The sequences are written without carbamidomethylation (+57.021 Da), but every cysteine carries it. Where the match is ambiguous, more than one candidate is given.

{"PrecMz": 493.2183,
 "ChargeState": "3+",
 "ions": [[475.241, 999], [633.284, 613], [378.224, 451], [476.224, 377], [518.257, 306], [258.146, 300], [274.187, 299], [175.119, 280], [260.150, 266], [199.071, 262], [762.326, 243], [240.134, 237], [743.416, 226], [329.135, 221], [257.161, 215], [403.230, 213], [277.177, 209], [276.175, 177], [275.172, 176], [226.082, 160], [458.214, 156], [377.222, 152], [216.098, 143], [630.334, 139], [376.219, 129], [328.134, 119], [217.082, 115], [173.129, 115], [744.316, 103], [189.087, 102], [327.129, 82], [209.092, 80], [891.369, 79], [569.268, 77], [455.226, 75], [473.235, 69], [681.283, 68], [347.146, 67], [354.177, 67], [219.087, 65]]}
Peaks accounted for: y1 175.119 | y2 274.187 | y3 403.230 | y4 518.257 | y5 633.284 | y6 762.326 | y7 891.369 | b2 258.146 | b4 473.235 | y2-NH3 257.161 | y6-H2O 744.316 | b2-H2O 240.134 | b3-H2O 354.177 | b4-H2O 455.226 | b5-H2O 569.268
Peptide: Q(deam)KNTNEEDDEVR, 75%; QKN(deam)TNEEDDEVR, 15%; QKNTN(deam)EEDDEVR, 5%
The peaks do not settle the modification site.
Protein match: Double-strand break repair protein MRE11 (MRE11, P49959)
Measured neutral mass: 1476.633 Da

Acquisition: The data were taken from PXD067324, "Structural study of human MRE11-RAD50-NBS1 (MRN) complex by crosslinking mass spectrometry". The sample was sourced from Homo sapiens. Conditions of this sample: material: purified recombinant MRN complex with ATM and DNA; strain: Expi293F (expression host); treatment: BS3 crosslinking with 80 bp dsDNA, ATP and ATM; extract: in-gel trypsin digest. enzyme=trypsin. Instrument = Orbitrap Exploris 480. Fragments with a clear isotope pattern were recalculated as singly charged ions.